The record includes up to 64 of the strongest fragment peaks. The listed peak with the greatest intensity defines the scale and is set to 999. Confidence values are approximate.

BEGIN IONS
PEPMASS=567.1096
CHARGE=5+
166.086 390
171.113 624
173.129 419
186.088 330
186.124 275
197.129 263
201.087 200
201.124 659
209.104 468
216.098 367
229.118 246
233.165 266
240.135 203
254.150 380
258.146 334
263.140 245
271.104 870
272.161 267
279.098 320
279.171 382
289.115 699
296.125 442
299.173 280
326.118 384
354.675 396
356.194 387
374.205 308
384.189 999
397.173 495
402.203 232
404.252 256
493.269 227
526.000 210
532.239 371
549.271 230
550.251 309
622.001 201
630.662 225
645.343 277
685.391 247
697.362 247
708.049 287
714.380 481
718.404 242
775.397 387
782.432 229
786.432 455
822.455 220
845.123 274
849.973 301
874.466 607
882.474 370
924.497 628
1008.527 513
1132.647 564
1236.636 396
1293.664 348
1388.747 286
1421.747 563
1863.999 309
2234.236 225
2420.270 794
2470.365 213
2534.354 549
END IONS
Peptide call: LGQLGEIEKTAQEAM(ox)KKAVEEKKEK
Confidence: 0.90
Modified residues: oxidation on M15; Formula: C121H211N33O42S; Precursor mass error: +0.2 ppm; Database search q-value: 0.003; From protein: Uncharacterized protein B0035.15 (B0035.15, Q17439); Location: 259-283; Protein's organism: Caenorhabditis elegans; Specificity: one end was not made by the enzyme; Order not shown by the fragments: L1-G2, G5-E6, I7-K9, T10-Q12, E13-K22, K23-K25
Matched peaks: 171.113 -> b_2, 258.146 -> y_2-H2O, 299.173 -> b_3, 404.252 -> y_3, 622.001 -> y_16^3, 782.432 -> y_13^2, 845.123 -> y_22^3, 1863.999 -> y_16, 2234.236 -> y_19, 2420.270 -> y_21

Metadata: Sampled organism(s): Caenorhabditis elegans. Recorded for this sample: strain: syp-4::ha(ie29); gfp::cosa-1(meIs8); genotype: HA-tagged SYP-4, GFP-tagged COSA-1; material: meiotic nuclei from germline; time: young adult (48 hours after L1); medium: peptone-enriched nematode growth medium with E. coli OP50; treatment: bait: anti-HA antibody (SYP-4::HA); extract: anti-HA immunoprecipitation, in-gel digestion. Protease used: chymotrypsin.